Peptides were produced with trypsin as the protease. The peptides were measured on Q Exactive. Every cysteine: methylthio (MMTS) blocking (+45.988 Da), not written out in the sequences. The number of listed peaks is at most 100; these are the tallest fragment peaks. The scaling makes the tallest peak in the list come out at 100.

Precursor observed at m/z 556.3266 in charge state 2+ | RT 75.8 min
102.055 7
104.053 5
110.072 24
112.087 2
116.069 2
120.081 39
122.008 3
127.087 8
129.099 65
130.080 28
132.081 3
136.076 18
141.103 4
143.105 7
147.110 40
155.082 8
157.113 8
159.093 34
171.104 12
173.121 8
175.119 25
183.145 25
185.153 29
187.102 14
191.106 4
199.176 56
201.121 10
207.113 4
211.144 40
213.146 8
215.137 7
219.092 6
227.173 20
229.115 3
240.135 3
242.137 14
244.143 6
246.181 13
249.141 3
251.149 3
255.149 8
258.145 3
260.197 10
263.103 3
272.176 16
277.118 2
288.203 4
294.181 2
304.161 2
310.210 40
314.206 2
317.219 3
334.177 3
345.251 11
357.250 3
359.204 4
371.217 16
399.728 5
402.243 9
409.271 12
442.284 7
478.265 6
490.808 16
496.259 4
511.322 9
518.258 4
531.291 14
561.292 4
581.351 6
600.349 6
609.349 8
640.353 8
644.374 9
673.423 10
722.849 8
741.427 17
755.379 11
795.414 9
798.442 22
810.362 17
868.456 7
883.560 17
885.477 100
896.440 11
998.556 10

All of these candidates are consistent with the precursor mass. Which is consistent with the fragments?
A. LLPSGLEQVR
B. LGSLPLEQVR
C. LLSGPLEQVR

C.

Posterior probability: 0.99
Peak labels: 885.477 = y8, 175.119 = y1, 798.442 = y7, 227.173 = b2, 741.427 = y6, 371.217 = y6 2+, 531.291 = y4, 998.556 = y9, 644.374 = y5, 402.243 = y3, 102.055 = imm(E), 868.456 = y8-NH3, 399.728 = y7 2+, 240.135 = int(LSG-H2O), 258.145 = int(LSG), 112.087 = imm(R-NH3), 314.206 = b3